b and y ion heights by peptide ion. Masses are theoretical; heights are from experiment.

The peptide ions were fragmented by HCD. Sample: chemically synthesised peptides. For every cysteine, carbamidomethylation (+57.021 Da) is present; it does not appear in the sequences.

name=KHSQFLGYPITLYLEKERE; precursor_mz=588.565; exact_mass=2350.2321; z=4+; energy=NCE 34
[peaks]
148.0604|8.0[y_1] 266.1612|9.0[b_2] 281.1532|2.0[y_4 2+] 304.1616|8.0[y_2] 314.6637|5.0[b_5 2+]
353.1932|2.0[b_3] 371.2057|4.0[b_6 2+] 399.7165|4.0[b_7 2+] 402.2165|4.0[y_6 2+] 433.2041|9.0[y_3]
464.2574|37.0[y_11 3+] 481.2518|9.0[b_4] 483.7482|14.0[y_7 2+] 518.6118|1.0[y_12 3+] 529.7745|2.0[b_9 2+]
540.2902|9.0[y_8 2+] 561.2991|19.0[y_4] 590.8140|54.0[y_9 2+] 628.3202|15.0[b_5] 647.3561|23.0[y_10 2+]
690.3417|25.0[y_5] 695.8824|100.0[y_11 2+] 741.4042|5.0[b_6] 777.4141|5.0[y_12 2+] 798.4257|27.0[b_7]
803.4258|29.0[y_6] 805.9249|12.0[y_13 2+] 862.4669|2.0[y_14 2+] 961.4890|11.0[b_8] 966.4891|33.0[y_7]
1079.5731|14.0[y_8] 1180.6208|26.0[y_9] 1293.7048|3.0[y_10] 1390.7577|2.0[y_11]
END

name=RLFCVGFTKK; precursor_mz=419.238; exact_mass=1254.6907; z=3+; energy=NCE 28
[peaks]
147.1128|10.0[y_1] 262.1656|4.0[y_4 2+] 270.1924|18.0[b_2] 275.2078|12.0[y_2] 289.1494|13.0[b_4 2+]
290.6763|14.0[y_5 2+] 340.2105|5.0[y_6 2+] 376.2554|17.0[y_3] 417.2609|60.0[b_3] 420.2258|2.0[y_7 2+]
523.3239|18.0[y_4] 550.3021|3.0[y_9 2+] 577.2915|90.0[b_4] 580.3453|100.0[y_5] 676.3599|5.0[b_5]
679.4138|22.0[y_6] 733.3814|11.0[b_6] 839.4444|4.0[y_7] 880.4498|3.0[b_7]
END

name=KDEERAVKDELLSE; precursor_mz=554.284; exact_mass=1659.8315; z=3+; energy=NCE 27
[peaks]
148.0604|89.7[y_1] 235.0925|94.9[y_2] 348.1765|5.1[y_3] 536.2751|10.3[b_9 2+] 590.3032|10.3[y_5]
600.7964|7.7[b_10 2+] 644.8408|5.1[y_11 2+] 657.3384|53.9[b_11 2+] 709.3621|5.1[y_12 2+] 713.8804|100.0[b_12 2+]
757.3965|28.2[b_13 2+] 766.8755|23.1[y_13 2+] 828.4210|5.1[b_7]
END